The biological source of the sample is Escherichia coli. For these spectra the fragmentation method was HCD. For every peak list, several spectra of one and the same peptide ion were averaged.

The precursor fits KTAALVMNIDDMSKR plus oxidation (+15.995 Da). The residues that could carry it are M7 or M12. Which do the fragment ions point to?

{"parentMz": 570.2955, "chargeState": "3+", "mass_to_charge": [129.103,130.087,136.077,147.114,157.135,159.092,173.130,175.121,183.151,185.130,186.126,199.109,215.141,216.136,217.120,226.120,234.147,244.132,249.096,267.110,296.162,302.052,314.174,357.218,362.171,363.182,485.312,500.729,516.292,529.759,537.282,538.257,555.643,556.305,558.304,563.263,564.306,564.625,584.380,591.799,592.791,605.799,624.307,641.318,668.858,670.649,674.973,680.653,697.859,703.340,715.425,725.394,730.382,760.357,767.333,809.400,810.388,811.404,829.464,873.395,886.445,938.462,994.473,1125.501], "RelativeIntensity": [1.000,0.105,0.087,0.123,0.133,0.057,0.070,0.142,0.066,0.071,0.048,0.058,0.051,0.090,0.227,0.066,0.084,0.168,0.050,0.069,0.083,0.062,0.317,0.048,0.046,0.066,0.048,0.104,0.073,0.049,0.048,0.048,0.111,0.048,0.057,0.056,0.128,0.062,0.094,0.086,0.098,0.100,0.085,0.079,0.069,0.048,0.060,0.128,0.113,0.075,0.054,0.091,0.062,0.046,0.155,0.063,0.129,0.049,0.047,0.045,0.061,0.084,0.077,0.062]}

A fit to b7 at 715.425, y6 at 767.333 and y8 at 994.473 is obtained with M12 and not with M7. KTAALVMNIDDM[+15.9949]SKR, modified at M12.

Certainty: almost certain
Peak annotations: y1 = 175.12 | y4 = 537.28 | y6 = 767.33 | y8 = 994.47 | y9 = 1125.50 | y9^2 = 563.26 | b5 = 485.31 | b6 = 584.38 | b7 = 715.43 | b8 = 829.46 | y6-64 = 703.34 | b5-18^2 = 234.15 | prec-18^3 = 564.31 | prec-17^3 = 564.63